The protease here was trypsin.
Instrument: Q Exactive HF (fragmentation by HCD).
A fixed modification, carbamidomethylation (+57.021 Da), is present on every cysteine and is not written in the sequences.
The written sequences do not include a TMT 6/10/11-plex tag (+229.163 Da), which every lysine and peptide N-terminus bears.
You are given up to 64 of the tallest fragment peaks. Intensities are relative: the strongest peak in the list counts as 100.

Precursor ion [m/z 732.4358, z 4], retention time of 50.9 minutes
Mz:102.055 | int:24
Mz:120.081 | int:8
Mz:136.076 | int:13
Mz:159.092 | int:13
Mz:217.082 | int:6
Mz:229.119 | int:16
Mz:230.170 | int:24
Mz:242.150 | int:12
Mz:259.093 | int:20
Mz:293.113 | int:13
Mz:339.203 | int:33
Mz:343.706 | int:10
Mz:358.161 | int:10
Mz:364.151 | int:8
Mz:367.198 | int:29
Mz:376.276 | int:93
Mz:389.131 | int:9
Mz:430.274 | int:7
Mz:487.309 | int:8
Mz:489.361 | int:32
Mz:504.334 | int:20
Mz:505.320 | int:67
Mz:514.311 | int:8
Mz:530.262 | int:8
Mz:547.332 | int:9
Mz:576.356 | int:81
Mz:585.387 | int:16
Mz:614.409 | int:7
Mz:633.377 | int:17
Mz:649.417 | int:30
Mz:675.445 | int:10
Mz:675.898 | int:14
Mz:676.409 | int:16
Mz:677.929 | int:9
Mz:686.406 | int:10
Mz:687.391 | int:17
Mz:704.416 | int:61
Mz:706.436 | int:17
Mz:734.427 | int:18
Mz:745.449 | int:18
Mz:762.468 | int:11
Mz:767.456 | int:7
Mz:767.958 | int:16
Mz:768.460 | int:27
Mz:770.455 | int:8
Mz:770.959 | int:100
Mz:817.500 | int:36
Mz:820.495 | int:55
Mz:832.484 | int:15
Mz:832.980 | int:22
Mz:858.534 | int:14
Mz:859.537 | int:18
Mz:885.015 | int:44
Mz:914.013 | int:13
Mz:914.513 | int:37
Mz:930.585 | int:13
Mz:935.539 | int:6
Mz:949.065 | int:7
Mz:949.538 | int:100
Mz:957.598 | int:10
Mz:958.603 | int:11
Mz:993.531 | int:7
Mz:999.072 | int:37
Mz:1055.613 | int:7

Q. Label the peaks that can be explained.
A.
m/z 376.276: y_1+
m/z 505.320: y_2+
m/z 576.356: y_3+
m/z 704.416: y_4+
m/z 817.500: y_5+
m/z 930.585: y_6+
m/z 585.387: b_6++
m/z 649.417: b_7++
m/z 677.929: b_8++
m/z 706.436: b_9++
m/z 770.959: b_10++
m/z 820.495: b_11++
m/z 885.015: b_12++
m/z 949.538: b_13++
m/z 999.072: b_14++
m/z 1055.613: b_15++
m/z 487.309: y_2-H2O+
m/z 686.406: y_4-H2O+
m/z 687.391: y_4-NH3+
m/z 343.706: y_4-H2O++
m/z 229.119: internal EV
m/z 242.150: internal LQ
m/z 259.093: internal EE
m/z 358.161: internal EVE
m/z 102.055: E immonium
m/z 230.170: whole tag

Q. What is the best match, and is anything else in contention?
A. {"KLENLLQGGEVEEVILQAEK": "near certain"}

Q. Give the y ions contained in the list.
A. y1, y2, y3, y4, y5 and y6.